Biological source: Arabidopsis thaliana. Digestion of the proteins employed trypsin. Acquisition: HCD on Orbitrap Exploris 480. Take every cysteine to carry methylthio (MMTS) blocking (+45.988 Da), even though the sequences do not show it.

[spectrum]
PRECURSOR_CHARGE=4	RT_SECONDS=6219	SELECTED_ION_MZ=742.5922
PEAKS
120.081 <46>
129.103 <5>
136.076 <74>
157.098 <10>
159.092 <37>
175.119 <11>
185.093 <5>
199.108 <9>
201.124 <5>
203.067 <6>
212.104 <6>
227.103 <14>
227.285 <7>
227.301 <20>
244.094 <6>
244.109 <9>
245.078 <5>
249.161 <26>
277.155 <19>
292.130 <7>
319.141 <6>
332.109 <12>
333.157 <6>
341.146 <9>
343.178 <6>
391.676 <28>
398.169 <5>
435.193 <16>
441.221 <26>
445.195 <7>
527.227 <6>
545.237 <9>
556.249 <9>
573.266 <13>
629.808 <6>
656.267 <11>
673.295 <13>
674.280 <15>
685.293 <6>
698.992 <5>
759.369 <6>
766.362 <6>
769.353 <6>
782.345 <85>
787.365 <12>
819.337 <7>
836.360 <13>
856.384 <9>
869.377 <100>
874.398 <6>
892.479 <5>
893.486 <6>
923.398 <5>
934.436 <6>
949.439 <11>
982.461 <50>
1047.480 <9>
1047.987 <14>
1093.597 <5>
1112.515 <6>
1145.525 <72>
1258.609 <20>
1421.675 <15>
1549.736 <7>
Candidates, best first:
#1 VGWSDEISPENGFQYIYLSPEDHER (very high)
Mods: none
Theoretical neutral mass: 2966.3359 Da
Intensity explained: 91%
Bond coverage: 18 of 24
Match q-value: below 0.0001
Residues whose order the peaks leave open: V1-G2, S4-D5, P9-E10, N11-F13, H23-E24
Peak labels:
m/z 869.377: y7
m/z 782.345: y6
m/z 136.076: immonium Y
m/z 1145.525: y9
m/z 982.461: y8
m/z 120.081: immonium F
m/z 159.092: immonium W
m/z 391.676: y6^2
m/z 441.221: y3
m/z 249.161: YI-28 internal
m/z 1258.609: y10
m/z 277.155: YI internal
m/z 435.193: y7^2
m/z 674.280: b6
m/z 1421.675: y11
m/z 227.103: PE internal
m/z 1047.987: y17^2 iso1
m/z 673.295: PENGFQ internal
m/z 573.266: y9^2
m/z 787.365: b7
m/z 332.109: SDE internal
m/z 656.267: b6-18
m/z 175.119: y1
m/z 157.098: b2
m/z 856.384: b8-18
m/z 556.249: y4
m/z 1047.480: y17^2
m/z 545.237: b5
m/z 244.109: GW internal
m/z 341.146: PEN internal
m/z 199.108: PE-28 internal
m/z 292.130: QY internal
m/z 1549.736: y12
m/z 445.195: SDEI internal
m/z 934.436: y15^2
m/z 874.398: b8
m/z 629.808: y10^2
m/z 527.227: b5-18
m/z 343.178: b3
m/z 759.369: a7
m/z 685.293: y5
m/z 769.353: b7-18
m/z 319.141: NGF internal
m/z 766.362: y12-18^2
m/z 244.094: EN internal
m/z 203.067: SD internal
m/z 333.157: GFQ internal
m/z 201.124: IS internal
m/z 185.093: SP internal
m/z 398.169: PENG internal
m/z 129.103: a2
m/z 245.078: DE internal